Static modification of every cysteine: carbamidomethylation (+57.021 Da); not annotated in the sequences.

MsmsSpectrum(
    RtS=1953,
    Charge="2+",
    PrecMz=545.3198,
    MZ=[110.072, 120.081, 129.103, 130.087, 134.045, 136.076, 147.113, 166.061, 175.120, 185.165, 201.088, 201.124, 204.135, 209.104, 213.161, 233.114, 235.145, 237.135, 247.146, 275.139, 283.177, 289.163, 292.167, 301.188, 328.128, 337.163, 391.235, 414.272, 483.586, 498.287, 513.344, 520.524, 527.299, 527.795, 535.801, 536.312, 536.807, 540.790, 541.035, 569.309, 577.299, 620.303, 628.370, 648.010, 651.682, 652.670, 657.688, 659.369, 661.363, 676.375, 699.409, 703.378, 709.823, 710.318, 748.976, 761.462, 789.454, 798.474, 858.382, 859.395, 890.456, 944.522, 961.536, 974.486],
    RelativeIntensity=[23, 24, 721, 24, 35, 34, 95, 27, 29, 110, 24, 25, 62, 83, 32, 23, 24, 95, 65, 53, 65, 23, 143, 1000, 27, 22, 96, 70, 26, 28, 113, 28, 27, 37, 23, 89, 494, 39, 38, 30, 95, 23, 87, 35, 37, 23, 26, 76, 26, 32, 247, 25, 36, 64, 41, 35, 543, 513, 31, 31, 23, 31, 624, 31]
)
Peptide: KYVADVLPGK
Match probability: 99%
Mods: none
Formula: C51H84N12O14
Calculated mass: 1088.6230 Da
Matched intensity: 80%
Bonds covered: 9 of 9
Taxon: Homo sapiens
Precursor neutral mass: 1088.625 Da
Order taken from the database: none
Fragment ions:
ion	m/z
y1-H2O	129.103
y1-NH3	130.087
imm. Y	136.076
y1	147.113
VL-CO internal	185.165
y2	204.135
VL internal	213.161
b2-NH3	275.139
y3-H2O	283.177
b2	292.167
y3	301.188
b3	391.235
y4	414.272
y5	513.344
parent-H2O 2+	536.312
parent-NH3 2+	536.807
b5	577.299
y6	628.370
b6	676.375
y7	699.409
a7	761.462
b7	789.454
y8	798.474
y9-NH3	944.522
y9	961.536

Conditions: Origin (species): Homo sapiens. The experiment used HCD for fragmentation.